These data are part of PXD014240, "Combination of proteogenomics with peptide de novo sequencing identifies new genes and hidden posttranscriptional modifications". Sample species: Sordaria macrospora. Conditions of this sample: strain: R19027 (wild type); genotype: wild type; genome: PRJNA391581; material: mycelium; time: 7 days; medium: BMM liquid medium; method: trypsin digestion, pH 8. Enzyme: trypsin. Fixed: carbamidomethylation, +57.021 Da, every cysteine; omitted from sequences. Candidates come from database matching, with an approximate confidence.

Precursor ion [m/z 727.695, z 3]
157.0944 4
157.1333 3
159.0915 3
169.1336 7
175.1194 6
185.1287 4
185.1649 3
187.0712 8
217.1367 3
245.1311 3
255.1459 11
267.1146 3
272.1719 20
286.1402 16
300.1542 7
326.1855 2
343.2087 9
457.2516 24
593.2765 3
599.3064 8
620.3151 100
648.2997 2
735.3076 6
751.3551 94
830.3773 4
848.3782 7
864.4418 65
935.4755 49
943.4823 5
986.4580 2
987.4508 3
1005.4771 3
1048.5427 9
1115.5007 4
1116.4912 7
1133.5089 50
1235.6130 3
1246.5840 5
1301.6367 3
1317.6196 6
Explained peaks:
- b(2), 157.0944
- internal IA-CO, 157.1333
- y(1), 175.1194
- internal IA, 185.1287
- internal GE, 187.0712
- internal LM-CO, 217.1367
- internal LM, 245.1311
- y(2)-NH3, 255.1459
- y(2), 272.1719
- b(3), 286.1402
- internal GEI, 300.1542
- y(3)-NH3, 326.1855
- y(3), 343.2087
- y(4), 457.2516
- b(6), 599.3064
- y(5), 620.3151
- y(6), 751.3551
- y(7), 864.4418
- y(8), 935.4755
- b(11)-H2O, 986.4580
- b(12)-H2O, 1115.5007
- b(12), 1133.5089
- b(13), 1246.5840
- b(14), 1317.6196
First choice: VGEIAEGGSFGELALMYNAPR
Chance of being right: 0.99
Mods: none
Elemental formula: C96H149N25O31S
Bonds covered: 12 of 20
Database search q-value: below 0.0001
Protein: cAMP-dependent protein kinase regulatory subunit (SMACR_03233, A0A8S9A2G6)
Residues: 196-216
Protein's organism: Sordaria macrospora
Precursor neutral mass: 2180.063 Da